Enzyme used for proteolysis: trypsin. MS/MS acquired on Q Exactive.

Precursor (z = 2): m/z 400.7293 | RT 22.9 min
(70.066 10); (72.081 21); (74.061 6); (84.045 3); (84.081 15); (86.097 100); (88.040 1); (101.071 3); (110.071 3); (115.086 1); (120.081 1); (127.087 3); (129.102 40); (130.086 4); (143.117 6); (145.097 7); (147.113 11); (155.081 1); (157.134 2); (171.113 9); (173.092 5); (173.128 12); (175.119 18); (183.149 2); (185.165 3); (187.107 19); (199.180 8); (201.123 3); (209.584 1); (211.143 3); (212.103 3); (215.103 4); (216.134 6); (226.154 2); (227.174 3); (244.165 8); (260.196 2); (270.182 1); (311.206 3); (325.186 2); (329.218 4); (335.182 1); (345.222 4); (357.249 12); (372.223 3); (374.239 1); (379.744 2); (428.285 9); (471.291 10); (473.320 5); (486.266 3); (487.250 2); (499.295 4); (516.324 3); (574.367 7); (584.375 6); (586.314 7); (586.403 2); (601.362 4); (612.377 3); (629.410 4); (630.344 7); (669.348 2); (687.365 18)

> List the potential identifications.
LGSDAPIK
Estimated confidence: confident
Lower-ranked matches: none found

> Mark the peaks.
imm. P at 70.066 | imm. K-17 at 84.081 | imm. L/I at 86.097 | imm. D at 88.040 | y1-18 at 129.102 | y1-17 at 130.086 | a2 at 143.117 | y1 at 147.113 | b2 at 171.113 | int(PI-28) at 183.149 | int(PI) at 211.143 | y2 at 260.196 | y7-18^2+ at 335.182 | y3 at 357.249 | y4 at 428.285 | y6 at 630.344 | y7-18 at 669.348 | y7 at 687.365

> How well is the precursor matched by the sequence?
That is an error of +0.1 ppm, since the calculated m/z is 400.7293.

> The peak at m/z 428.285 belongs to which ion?
The signal at m/z 428.285 is annotated y4: the last 4 residues (APIK), charge 1+.

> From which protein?
Thiol:disulfide interchange protein (BW685_16840, A0A1R1JA64, Burkholderia ubonensis), residues 40 to 47; number of other genes with the same peptide: 3.